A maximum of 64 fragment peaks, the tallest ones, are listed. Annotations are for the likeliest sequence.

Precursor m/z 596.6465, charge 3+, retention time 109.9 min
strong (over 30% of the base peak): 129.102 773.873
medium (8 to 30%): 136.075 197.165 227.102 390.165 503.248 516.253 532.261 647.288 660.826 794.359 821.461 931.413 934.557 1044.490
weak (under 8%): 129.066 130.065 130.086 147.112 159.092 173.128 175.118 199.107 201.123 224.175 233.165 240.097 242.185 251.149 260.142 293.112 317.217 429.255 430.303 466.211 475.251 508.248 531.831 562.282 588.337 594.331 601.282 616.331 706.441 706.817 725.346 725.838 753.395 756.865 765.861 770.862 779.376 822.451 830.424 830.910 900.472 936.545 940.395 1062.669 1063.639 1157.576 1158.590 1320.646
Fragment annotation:
m/z 175.12: y1
m/z 532.26: y4
m/z 647.29: y5
m/z 794.36: y6
m/z 931.41: y7
m/z 466.21: y7^2+
m/z 1044.49: y8
m/z 1157.58: y9
m/z 1320.65: y10
m/z 660.83: y10^2+
m/z 725.35: y11^2+
m/z 773.87: y12^2+
m/z 516.25: y12^3+
m/z 242.19: b2
m/z 429.26: b7^2+
m/z 224.18: b2-H2O
m/z 390.17: internal PEY
m/z 503.25: internal IPEY
m/z 616.33: internal PEYLI
m/z 753.40: internal PEYLIH
m/z 136.08: immonium Y
m/z 159.09: immonium W
Top hit: KIPEYLIHFN[Deamidated]GWNR (99%)
Mods: deamidation on N10
Calculated monoisotopic mass: 1786.9155 Da
Precursor error: +1.2 ppm
Source protein: MSL complex subunit 3 (MSL3, Q8N5Y2)
Residues: 48-61
Species: Homo sapiens

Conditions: Organism: Homo sapiens. The sample: strain: K562; treatment: none (nuclear proteome); extract: nuclear extract, FASP digest; method: label-free, SAX fractionation; fraction: SAX pH 4. Proteolysis was carried out with trypsin. Spectra were acquired by HCD fragmentation.